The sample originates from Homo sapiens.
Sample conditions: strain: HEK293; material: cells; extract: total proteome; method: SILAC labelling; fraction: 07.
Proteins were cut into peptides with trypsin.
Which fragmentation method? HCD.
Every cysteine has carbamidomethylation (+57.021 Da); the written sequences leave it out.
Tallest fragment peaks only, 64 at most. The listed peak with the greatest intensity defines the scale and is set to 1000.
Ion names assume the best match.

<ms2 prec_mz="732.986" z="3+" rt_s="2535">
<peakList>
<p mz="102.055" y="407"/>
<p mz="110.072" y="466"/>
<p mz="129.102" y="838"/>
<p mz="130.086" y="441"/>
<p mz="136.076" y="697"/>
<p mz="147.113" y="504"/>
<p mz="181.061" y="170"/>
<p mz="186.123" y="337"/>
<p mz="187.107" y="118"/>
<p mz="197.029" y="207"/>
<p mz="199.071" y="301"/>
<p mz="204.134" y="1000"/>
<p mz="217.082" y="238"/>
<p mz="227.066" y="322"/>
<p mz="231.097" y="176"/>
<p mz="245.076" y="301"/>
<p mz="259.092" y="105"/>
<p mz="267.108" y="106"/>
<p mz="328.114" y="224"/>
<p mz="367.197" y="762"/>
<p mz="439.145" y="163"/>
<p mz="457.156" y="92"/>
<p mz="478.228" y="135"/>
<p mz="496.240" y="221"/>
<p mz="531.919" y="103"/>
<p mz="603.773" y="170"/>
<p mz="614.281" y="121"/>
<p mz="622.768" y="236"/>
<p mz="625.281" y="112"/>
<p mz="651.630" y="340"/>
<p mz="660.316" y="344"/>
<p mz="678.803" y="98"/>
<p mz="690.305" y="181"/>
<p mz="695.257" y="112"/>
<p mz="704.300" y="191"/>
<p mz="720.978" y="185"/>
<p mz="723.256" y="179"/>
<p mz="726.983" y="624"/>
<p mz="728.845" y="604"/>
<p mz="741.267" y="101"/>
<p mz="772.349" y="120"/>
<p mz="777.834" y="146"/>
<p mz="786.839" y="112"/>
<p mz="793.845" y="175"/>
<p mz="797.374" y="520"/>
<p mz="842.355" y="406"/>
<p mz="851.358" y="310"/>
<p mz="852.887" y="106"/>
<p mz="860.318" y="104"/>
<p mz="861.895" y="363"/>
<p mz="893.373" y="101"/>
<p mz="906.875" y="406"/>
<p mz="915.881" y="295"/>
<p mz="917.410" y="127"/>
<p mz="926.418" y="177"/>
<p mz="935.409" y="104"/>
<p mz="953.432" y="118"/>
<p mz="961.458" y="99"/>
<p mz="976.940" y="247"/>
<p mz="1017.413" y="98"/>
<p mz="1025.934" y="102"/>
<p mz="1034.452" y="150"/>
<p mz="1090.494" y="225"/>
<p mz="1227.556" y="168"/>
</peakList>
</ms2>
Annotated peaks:
| m/z | ion |
|---|---|
| 147.113 | y_1 |
| 204.134 | y_2 |
| 367.197 | y_3 |
| 496.240 | y_4 |
| 625.281 | y_5 |
| 772.349 | y_6 |
| 935.409 | y_7 |
| 603.773 | y_9^2+ |
| 660.316 | y_10^2+ |
| 728.845 | y_11^2+ |
| 797.374 | y_12^2+ |
| 861.895 | y_13^2+ |
| 926.418 | y_14^2+ |
| 976.940 | y_15^2+ |
| 651.630 | y_15^3+ |
| 1034.452 | y_16^2+ |
| 245.076 | b_2 |
| 741.267 | b_6 |
| 786.839 | b_12^2+ |
| 851.358 | b_13^2+ |
| 915.881 | b_14^2+ |
| 129.102 | y_1-H2O |
| 130.086 | y_1-NH3 |
| 186.123 | y_2-H2O |
| 187.107 | y_2-NH3 |
| 478.228 | y_4-H2O |
| 917.410 | y_7-H2O |
| 852.887 | y_13-H2O^2+ |
| 227.066 | b_2-H2O |
| 328.114 | b_3-H2O |
| 457.156 | b_4-H2O |
| 723.256 | b_6-H2O |
| 860.318 | b_7-H2O |
| 622.768 | b_10-H2O^2+ |
| 704.300 | b_11-H2O^2+ |
| 777.834 | b_12-H2O^2+ |
| 842.355 | b_13-H2O^2+ |
| 906.875 | b_14-H2O^2+ |
| 1017.413 | b_16-NH3^2+ |
| 102.055 | a_1 |
| 217.082 | a_2 |
| 726.983 | parent-H2O^3+ |
| 231.097 | TE internal |
| 259.092 | EE internal |
| 267.108 | EH internal |
| 110.072 | immonium H |
| 136.076 | immonium Y |
Matches: {"EDTEEHHLRDYFEEYGK": 0.70, "EDTEEHHLRDYFEQ[Deamidated]YGK": 0.20}
The fragments do not clearly separate these candidates.